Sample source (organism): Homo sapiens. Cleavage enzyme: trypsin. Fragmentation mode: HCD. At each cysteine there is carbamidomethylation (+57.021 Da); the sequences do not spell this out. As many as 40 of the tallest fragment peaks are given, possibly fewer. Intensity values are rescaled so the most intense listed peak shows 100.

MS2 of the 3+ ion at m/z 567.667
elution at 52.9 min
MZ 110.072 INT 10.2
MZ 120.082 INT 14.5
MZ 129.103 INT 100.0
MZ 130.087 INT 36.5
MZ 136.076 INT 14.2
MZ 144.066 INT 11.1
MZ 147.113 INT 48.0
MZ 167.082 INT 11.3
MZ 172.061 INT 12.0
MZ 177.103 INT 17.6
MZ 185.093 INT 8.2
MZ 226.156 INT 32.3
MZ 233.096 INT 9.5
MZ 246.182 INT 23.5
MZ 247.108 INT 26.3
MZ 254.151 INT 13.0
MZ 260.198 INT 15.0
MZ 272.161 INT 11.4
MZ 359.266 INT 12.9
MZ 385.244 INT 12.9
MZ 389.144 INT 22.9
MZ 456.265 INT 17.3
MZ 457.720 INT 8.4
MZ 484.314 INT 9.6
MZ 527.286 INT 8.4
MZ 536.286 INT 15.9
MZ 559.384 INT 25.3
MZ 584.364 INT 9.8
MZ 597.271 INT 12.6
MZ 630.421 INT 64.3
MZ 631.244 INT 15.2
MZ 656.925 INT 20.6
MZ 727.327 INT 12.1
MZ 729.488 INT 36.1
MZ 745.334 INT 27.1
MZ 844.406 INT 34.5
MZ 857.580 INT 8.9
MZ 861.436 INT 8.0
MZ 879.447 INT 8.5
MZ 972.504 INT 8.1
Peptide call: (pyro)-QYNPKMVKVASLLVK
Reliability: 99%
Elemental formula: C79H133N19O20S
Calculated monoisotopic mass: 1699.9695 Da
Matched intensity: 80%
Bonds covered: 9 of 14
Protein match: Hypoxanthine-guanine phosphoribosyltransferase (HPRT1, P00492)
Location: 152-166
Precursor neutral mass: 1699.979 Da
Residues the ladder does not order: Q1-N3, P4-M6, S11-L12
Matched peaks: y1-H2O at 129.103 | y1-NH3 at 130.087 | immonium Y at 136.076 | y1 at 147.113 | int(PK) at 226.156 | y2 at 246.182 | a2 at 247.108 | int(ASL-H2O) at 254.151 | int(ASL) at 272.161 | y3 at 359.266 | int(ASLL) at 385.244 | b3 at 389.144 | int(PKMV) at 456.265 | b9-H2O 2+ at 527.286 | b9 2+ at 536.286 | y5 at 559.384 | int(PKMVK) at 584.364 | b5-NH3 at 597.271 | y6 at 630.421 | y12 2+ at 656.925 | b6-H2O at 727.327 | y7 at 729.488 | b6 at 745.334 | b7 at 844.406 | y8 at 857.580 | b8 at 972.504